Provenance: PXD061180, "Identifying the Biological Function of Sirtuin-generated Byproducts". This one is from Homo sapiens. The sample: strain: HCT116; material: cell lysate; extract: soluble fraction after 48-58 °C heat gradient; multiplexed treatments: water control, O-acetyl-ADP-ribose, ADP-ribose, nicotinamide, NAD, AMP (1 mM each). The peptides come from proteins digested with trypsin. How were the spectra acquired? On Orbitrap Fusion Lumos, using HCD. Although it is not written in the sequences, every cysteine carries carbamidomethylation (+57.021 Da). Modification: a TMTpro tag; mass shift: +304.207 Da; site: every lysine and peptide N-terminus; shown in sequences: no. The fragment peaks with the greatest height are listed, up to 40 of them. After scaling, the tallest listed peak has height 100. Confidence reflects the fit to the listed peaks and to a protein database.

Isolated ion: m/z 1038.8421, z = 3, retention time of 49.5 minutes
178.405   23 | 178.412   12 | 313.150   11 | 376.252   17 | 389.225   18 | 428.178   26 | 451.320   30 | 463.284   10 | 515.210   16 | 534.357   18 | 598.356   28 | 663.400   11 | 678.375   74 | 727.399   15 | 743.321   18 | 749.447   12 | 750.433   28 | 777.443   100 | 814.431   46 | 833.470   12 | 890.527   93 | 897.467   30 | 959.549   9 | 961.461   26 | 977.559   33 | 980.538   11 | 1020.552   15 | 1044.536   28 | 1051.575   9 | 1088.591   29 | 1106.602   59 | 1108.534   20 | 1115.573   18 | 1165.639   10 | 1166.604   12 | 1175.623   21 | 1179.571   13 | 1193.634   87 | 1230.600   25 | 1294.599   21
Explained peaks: 313.150 is PSQ internal; 376.252 is b1; 428.178 is PSQD internal; 451.320 is y1; 463.284 is b2; 515.210 is PSQDS internal; 534.357 is y2-CH4SO; 598.356 is y2; 663.400 is y3-CH4SO; 678.375 is b4; 727.399 is y3; 749.447 is a5; 750.433 is y4-CH4SO; 777.443 is b5; 814.431 is y4; 890.527 is b6; 897.467 is y5-CH4SO; 959.549 is b7-H2O; 961.461 is y5; 977.559 is b7; 1044.536 is y6-CH4SO; 1088.591 is b8-H2O; 1106.602 is b8; 1108.534 is y6; 1115.573 is y7-CH4SO; 1165.639 is a9; 1175.623 is b9-H2O; 1179.571 is y7; 1193.634 is b9; 1230.600 is y8-CH4SO; 1294.599 is y8
Top candidate: ASSQVLSESPSQDSLDAFM[Oxidation]SEM[Oxidation]K
Confidence: 0.99
Next best: -
Modified residues: oxidation on M19 and oxidation on M22
Molecular formula: C118[13C]14H214N28[15N]4O49S2
Calculated monoisotopic mass: 3113.5030 Da
Precursor error: +0.5 ppm
Explained intensity: 88%
Backbone bonds with an ion: 16 of 22
Protein match: Kanadaptin (SLC4A1AP, Q9BWU0)
Protein positions: 468-490
Measured neutral mass: 3113.504 Da
Order not shown by the fragments: S3-Q4, P10-L15